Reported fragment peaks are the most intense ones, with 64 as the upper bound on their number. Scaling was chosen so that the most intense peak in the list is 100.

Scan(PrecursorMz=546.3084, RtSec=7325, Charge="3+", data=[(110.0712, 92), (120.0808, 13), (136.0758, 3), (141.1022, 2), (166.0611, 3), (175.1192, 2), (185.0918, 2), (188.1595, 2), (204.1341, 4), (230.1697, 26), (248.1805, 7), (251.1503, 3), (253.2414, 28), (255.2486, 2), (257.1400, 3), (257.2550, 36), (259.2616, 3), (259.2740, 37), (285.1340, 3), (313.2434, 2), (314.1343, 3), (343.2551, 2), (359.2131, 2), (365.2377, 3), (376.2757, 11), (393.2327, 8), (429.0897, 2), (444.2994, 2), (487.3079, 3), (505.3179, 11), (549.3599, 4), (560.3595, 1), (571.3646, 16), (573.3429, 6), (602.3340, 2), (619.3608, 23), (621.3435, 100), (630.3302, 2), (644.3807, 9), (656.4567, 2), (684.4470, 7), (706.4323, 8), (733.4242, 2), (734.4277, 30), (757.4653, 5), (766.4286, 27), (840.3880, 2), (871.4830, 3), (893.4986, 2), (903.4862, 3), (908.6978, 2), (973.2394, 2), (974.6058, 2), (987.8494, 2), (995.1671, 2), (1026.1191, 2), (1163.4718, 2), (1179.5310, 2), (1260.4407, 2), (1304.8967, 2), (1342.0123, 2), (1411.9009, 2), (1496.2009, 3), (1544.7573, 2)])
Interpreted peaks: 376.2757: y1, 505.3179: y2, 619.3608: y3, 766.4286: y4, 903.4862: y5, 393.2327: b1, 621.3435: b3, 734.4277: b4, 871.4830: b5, 487.3079: y2-H2O, 602.3340: y3-NH3, 365.2377: a1, 706.4323: a4, 251.1503: internal IH, 257.1400: internal HF-CO, 285.1340: internal HF, 110.0712: imm. H, 120.0808: imm. F, 136.0758: imm. Y, 230.1697: tag ion
Proposed peptide: (+229.16)-YIDIHFNEK(+229.16) [99%]
Mods: a TMT 6/10/11-plex tag on the N-terminus and a TMT 6/10/11-plex tag on K9
Precursor mass error: +0.4 ppm
Matched intensity: 63%
Backbone bonds with an ion: 7 of 8
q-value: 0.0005
Observed mass: 1635.903 Da
Order taken from the database: I2-D3

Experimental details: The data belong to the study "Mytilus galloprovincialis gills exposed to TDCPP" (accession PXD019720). Material from Mytilus galloprovincialis was analysed. Sample details: run type: fraction series; material: gills; mixed conditions: control, solvent control (acetone) and TDCPP 10 µg/L at 7 and 28 days; extract: high pH reversed-phase peptide fraction; fraction: fraction 5. Digest: trypsin. Analysis was carried out on LTQ Orbitrap Elite.